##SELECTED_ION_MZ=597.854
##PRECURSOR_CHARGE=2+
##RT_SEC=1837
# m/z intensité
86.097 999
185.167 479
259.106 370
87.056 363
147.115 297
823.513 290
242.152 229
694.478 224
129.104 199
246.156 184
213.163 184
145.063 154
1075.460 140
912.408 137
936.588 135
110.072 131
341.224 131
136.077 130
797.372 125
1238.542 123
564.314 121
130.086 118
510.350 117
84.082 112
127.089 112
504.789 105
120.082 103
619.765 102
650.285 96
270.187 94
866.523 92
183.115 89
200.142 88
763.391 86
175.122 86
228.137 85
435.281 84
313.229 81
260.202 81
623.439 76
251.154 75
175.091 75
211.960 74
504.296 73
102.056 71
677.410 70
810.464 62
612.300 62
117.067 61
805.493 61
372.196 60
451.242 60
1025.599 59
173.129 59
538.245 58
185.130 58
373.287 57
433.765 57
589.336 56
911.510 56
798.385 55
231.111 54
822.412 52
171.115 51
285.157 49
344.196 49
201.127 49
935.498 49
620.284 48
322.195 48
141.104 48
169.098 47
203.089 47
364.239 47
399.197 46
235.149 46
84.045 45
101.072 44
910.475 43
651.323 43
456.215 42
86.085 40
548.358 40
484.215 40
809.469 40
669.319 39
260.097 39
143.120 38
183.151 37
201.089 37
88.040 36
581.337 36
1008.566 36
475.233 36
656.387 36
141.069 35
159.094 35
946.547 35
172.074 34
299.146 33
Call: SGNLEAIHIIK
Match probability: 99%
Monoisotopic mass: 1193.6768 Da
Protein: T-complex protein 1 subunit beta (CCT2, P78371)
Position in protein: 193-203
Taxon: Homo sapiens
Precursor neutral mass: 1193.693 Da
Residues whose order the peaks leave open: S1-G2
Labelled peaks: 84.045 [imm E-H2O], 84.082 [imm K-NH3], 86.097 [imm L/I], 87.056 [imm N], 102.056 [imm E], 110.072 [imm H], 117.067 [a2], 129.104 [y1-H2O], 130.086 [y1-NH3], 145.063 [b2], 147.115 [y1], 231.111 [a3], 259.106 [b3], 260.202 [y2], 285.157 [GNL internal], 344.196 [a4], 364.239 [IHI internal], 372.196 [b4], 373.287 [y3], 484.215 [b5-NH3], 510.350 [y4], 589.336 [prec-NH3(2+)], 623.439 [y5], 694.478 [y6], 805.493 [y7-H2O], 822.412 [b8], 823.513 [y7], 935.498 [b9], 936.588 [y8]

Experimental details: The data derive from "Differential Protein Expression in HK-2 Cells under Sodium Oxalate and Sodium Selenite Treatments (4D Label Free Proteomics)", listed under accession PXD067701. Taxon: Homo sapiens. Conditions of this sample: strain: HK-2; material: cells. Digestion of the proteins employed trypsin. Tandem mass spectra were obtained on Q Exactive by means of HCD fragmentation.